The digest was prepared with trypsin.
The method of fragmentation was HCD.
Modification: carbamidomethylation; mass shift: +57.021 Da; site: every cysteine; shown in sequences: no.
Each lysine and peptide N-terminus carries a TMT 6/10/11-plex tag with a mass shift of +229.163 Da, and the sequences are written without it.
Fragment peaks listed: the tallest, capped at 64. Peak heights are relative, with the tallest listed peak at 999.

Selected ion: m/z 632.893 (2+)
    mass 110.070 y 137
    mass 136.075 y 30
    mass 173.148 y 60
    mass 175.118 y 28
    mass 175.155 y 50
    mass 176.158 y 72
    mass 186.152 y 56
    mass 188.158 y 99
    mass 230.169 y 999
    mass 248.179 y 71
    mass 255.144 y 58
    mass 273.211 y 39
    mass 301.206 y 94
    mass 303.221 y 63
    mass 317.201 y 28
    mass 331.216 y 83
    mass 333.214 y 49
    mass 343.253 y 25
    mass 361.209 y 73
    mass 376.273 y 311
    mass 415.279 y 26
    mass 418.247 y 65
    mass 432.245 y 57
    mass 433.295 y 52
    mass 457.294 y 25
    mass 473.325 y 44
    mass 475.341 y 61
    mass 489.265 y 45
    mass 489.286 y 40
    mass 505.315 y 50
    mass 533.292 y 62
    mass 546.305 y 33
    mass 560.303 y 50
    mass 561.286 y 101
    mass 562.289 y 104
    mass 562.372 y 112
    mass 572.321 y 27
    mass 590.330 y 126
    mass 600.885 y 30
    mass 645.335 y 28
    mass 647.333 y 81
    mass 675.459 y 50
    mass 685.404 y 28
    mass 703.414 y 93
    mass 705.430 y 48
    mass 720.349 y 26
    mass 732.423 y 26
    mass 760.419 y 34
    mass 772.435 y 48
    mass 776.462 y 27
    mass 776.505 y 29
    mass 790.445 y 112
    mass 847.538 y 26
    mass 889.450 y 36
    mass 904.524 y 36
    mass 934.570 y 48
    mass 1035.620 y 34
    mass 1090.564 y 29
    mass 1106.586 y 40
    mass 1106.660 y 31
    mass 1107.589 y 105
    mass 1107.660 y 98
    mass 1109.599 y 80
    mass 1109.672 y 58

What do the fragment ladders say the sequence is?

Converting the precursor at m/z 632.893 (2+) to neutral mass gives 1263.771 Da.

Reading the y ions from the C-terminus, with water plus a proton (19.018) as the start:
y1 376.273: +357.255 = K(+229.16)
y2 475.341: +99.068 = V
y3 562.372: +87.031 = S
y4 675.459: +113.087 = L/I
y5 776.505: +101.046 = T
y6 847.538: +71.033 = A
y7 934.570: +87.032 = S
Delta (MH+ - last y): 330.21 = T with the terminal +229.16

Reading the b ions from the N-terminus, with a proton (1.007) as the start:
b1 331.216: +330.209 = T with the terminal +229.16
b2 418.247: +87.031 = S
b3 489.286: +71.039 = A
b4 590.330: +101.044 = T
b5 703.414: +113.084 = L/I
b6 790.445: +87.031 = S
Gap from the last b ion to MH+ - H2O: 456.32 = a mass that would fit K(+229.16) + V

Answer: the peptide is TSATLSVK, with calculated mass 1263.780 Da. Caveat: nothing in these steps tells L from I.

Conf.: 99%
Ion assignments:
230.169  whole tag
303.221  a1
331.216  b1
376.273  y1
418.247  b2
475.341  y2
489.286  b3
562.372  y3
572.321  b4-H2O
590.330  b4
675.459  y4
685.404  b5-H2O
703.414  b5
772.435  b6-H2O
776.505  y5
790.445  b6
847.538  y6
934.570  y7